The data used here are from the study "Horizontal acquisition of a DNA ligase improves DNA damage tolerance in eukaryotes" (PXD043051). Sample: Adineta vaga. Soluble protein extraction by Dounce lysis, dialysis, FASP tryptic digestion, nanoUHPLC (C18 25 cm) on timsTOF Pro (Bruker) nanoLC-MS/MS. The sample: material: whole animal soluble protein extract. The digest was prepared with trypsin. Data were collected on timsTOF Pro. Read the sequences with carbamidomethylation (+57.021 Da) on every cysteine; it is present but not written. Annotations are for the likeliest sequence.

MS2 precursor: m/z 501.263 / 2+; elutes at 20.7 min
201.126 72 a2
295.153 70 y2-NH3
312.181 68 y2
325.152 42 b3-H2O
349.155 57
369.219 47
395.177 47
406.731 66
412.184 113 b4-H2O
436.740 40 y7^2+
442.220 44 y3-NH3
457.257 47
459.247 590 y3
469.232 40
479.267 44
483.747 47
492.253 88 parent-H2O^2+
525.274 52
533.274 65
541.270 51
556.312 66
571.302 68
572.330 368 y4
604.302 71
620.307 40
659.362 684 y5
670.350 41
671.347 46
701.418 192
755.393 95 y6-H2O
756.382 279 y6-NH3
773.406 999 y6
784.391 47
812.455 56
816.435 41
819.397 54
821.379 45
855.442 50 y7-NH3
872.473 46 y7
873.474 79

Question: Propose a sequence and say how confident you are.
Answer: EVNSIFHR
Chance of being right: 0.99

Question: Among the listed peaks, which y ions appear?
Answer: y2, y3, y4, y5, y6 and y7.

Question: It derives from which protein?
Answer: Uncharacterized protein (EDS130_LOCUS4250, A0A815YT60, Adineta ricciae), residues 40 to 47; the same sequence is also encoded elsewhere (other genes: 3).